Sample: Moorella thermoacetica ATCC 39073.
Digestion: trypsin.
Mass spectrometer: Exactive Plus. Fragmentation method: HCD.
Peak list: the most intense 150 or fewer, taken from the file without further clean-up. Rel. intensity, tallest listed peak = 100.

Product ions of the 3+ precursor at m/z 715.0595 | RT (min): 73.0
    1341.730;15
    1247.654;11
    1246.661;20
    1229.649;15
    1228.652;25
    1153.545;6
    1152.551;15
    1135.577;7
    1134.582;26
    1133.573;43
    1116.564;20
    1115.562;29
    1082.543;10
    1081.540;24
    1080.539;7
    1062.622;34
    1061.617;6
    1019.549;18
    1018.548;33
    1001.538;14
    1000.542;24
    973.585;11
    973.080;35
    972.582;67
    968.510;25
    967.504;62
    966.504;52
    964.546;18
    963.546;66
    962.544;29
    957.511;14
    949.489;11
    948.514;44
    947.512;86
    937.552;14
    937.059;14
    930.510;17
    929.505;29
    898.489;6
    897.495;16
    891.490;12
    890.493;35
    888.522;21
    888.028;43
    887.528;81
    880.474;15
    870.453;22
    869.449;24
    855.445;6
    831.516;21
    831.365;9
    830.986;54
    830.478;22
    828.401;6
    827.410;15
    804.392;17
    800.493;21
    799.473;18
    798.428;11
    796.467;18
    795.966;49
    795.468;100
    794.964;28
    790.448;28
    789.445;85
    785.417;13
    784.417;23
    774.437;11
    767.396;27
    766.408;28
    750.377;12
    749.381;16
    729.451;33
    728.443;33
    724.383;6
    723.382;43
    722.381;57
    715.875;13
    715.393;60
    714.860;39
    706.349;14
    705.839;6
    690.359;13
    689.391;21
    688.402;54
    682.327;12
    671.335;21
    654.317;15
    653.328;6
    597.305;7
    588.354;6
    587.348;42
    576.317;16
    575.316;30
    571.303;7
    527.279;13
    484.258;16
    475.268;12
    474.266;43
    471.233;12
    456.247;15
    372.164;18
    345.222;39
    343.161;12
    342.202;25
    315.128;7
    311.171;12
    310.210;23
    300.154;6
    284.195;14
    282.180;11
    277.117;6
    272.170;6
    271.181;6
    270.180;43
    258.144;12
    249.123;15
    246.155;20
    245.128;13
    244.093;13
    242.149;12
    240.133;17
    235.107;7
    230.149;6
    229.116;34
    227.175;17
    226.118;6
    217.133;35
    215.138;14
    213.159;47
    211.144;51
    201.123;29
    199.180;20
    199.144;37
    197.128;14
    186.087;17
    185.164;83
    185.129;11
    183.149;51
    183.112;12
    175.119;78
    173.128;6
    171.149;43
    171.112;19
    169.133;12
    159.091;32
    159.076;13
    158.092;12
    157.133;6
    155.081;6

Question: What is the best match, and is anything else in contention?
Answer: LVENAGSIILDAGTTTLEVAR - 99%

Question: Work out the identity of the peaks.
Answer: 175.12 [y1], 246.16 [y2], 345.22 [y3], 474.27 [y4], 587.35 [y5], 688.40 [y6], 789.45 [y7], 890.49 [y8], 947.51 [y9], 1018.55 [y10], 1133.57 [y11], 1246.66 [y12], 213.16 [b2], 342.20 [b3], 456.25 [b4], 527.28 [b5], 671.34 [b7], 784.42 [b8], 897.50 [b9], 158.09 [y1-17], 929.51 [y9-18], 1000.54 [y10-18], 1115.56 [y11-18], 1228.65 [y12-18], 1341.73 [y13-18], 653.33 [b7-18], 766.41 [b8-18], 767.40 [b8-17], 880.47 [b9-17], 185.16 [a2], 240.13 [internal GSI-18], 244.09 [internal DAG], 258.14 [internal GSI], 300.15 [internal LDA], 315.13 [internal ENA], 343.16 [internal VEN], 475.27 [y4 M+1], 588.35 [y5 M+1], 785.42 [b8 M+1], 790.45 [y7 M+1], 891.49 [y8 M+1], 930.51 [y9-18 M+1], 948.51 [y9 M+1], 1001.54 [y10-18 M+1], 1019.55 [y10 M+1], 1116.56 [y11-18 M+1], 1134.58 [y11 M+1], 1135.58 [y11 M+2], 1229.65 [y12-18 M+1], 1247.65 [y12 M+1]

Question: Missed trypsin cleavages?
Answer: No.